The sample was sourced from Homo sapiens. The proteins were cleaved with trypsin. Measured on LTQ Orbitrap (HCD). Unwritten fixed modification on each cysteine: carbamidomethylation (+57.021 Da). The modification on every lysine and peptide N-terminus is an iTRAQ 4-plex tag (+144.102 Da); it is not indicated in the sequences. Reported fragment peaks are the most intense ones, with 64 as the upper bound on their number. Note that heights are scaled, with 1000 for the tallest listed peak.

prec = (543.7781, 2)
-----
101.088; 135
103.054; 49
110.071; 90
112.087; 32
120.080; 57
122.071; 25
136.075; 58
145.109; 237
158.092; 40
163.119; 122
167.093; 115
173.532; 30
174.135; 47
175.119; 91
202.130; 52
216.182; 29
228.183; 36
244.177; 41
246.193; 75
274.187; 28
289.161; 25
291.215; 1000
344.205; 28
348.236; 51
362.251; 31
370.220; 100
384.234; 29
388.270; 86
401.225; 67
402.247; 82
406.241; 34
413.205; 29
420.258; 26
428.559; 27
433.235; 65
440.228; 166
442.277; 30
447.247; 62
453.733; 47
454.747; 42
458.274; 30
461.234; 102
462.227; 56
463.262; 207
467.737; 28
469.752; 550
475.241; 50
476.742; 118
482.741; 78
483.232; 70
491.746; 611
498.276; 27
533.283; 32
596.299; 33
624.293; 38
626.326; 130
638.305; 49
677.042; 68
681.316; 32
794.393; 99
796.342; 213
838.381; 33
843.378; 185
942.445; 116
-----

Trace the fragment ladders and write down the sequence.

Charge 2+ and m/z 543.7781 put the neutral mass of the precursor at 1085.542 Da.

y ladder, starting at 19.018 for water plus a proton, read from the C-terminus:
y1 291.215: +272.197 = K(+144.10)
y2 406.241: +115.026 = D
y3 463.262: +57.021 = G
y4 626.326: +163.064 = Y
y6 843.378: +217.052 = a mass that would fit C(+57.02) + G
Subtracting the last y ion from MH+: 243.17 = V with the terminal +144.10

Reading the b ions from the N-terminus, with a proton (1.007) as the start:
b1 244.177: +243.170 = V with the terminal +144.10
b3 461.234: +217.057 = a mass that would fit C(+57.02) + G
b4 624.293: +163.059 = Y
b5 681.316: +57.023 = G
b6 796.342: +115.026 = D
Gap from the last b ion to MH+ - H2O: 272.20 = K(+144.10)

Reading, N- to C-terminus: V<gap 217.057>YGDK (unresolved stretches are given as masses).

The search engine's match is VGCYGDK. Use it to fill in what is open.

217.057 = GC(+57.02) (calculated 217.052)
Its calculated mass is 1085.542 Da, and the precursor gives 1085.542.

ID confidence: very high
Fragment ions: 136.075 = imm Y, 145.109 = cleaved tag, 216.182 = a(1), 244.177 = b(1), 274.187 = y(1)-NH3, 291.215 = y(1), 406.241 = y(2), 433.235 = a(3), 461.234 = b(3), 463.262 = y(3), 596.299 = a(4), 624.293 = b(4), 626.326 = y(4), 681.316 = b(5), 796.342 = b(6), 843.378 = y(6)